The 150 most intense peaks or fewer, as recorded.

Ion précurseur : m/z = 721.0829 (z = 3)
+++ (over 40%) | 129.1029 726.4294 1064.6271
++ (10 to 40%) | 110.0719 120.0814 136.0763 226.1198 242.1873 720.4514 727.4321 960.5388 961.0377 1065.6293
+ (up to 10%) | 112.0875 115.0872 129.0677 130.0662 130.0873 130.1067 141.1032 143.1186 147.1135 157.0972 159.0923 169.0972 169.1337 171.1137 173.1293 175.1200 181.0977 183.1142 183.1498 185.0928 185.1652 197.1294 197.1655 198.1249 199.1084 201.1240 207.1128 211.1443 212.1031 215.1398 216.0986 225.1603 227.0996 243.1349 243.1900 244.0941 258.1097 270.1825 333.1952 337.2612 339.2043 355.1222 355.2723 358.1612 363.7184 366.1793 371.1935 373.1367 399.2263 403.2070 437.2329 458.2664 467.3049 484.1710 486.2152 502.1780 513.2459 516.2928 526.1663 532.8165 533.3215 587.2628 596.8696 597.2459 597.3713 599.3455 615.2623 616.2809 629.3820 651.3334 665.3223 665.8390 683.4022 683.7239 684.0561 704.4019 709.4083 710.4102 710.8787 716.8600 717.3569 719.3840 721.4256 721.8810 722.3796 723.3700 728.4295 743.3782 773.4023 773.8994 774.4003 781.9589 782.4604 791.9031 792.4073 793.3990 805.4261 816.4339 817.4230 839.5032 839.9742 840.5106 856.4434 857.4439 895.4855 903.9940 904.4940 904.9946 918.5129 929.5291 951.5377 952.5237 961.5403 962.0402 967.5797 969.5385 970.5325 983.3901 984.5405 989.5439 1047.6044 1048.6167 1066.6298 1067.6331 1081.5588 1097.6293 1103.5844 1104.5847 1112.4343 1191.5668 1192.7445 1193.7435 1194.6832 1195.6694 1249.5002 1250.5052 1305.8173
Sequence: LKLEDGAELKPQIPLLNNR
Estimated confidence: 99%
Monoisotopic mass: 2160.2267 Da
Backbone bonds with an ion: 13 of 18
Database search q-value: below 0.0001
Measured neutral mass: 2160.227 Da
Order not shown by the fragments: L1-K2, E4-D5, G6-E8
Assigned peaks:
| m/z | ion |
|---|---|
| 112.0875 | R-NH3 immonium |
| 169.1337 | b3-H2O 2+ |
| 175.1200 | y1 |
| 225.1603 | b2-NH3 |
| 242.1873 | b2 |
| 243.1900 | b2 isotope |
| 244.0941 | internal-DGA |
| 258.1097 | internal-GAE |
| 337.2612 | b3-H2O |
| 339.2043 | internal-PQI |
| 355.2723 | b3 |
| 358.1612 | internal-LED |
| 363.7184 | y6 2+ |
| 371.1935 | internal-GAEL |
| 373.1367 | internal-EDGA |
| 403.2070 | y3 |
| 516.2928 | y4 |
| 532.8165 | y9 2+ |
| 533.3215 | y9 2+ isotope |
| 596.8696 | y10 2+ |
| 597.3713 | y10 2+ isotope |
| 599.3455 | b5 |
| 629.3820 | y5 |
| 709.4083 | y6-NH3 |
| 710.4102 | y6-NH3 isotope |
| 726.4294 | y6 |
| 727.4321 | y6 isotope |
| 728.4295 | y6 2nd isotope |
| 781.9589 | y14 2+ |
| 782.4604 | y14 2+ isotope |
| 839.5032 | y7 |
| 840.5106 | y7 isotope |
| 856.4434 | b8 |
| 857.4439 | b8 isotope |
| 895.4855 | y16-NH3 2+ |
| 903.9940 | y16 2+ |
| 904.4940 | y16 2+ isotope |
| 904.9946 | y16 2+ 2nd isotope |
| 951.5377 | y17-H2O 2+ |
| 960.5388 | y17 2+ |
| 961.0377 | y17 2+ isotope |
| 961.5403 | y17 2+ 2nd isotope |
| 962.0402 | y17 2+ 3rd isotope |
| 967.5797 | y8 |
| 969.5385 | b9 |
| 1047.6044 | y9-NH3 |
| 1048.6167 | y9-NH3 isotope |
| 1064.6271 | y9 |
| 1065.6293 | y9 isotope |
| 1066.6298 | y9 2nd isotope |
| 1067.6331 | y9 3rd isotope |
| 1097.6293 | b10 |
| 1194.6832 | b11 |
| 1305.8173 | y11 |

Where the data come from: The peptides result from digestion with trypsin. Precursor fragmentation: HCD.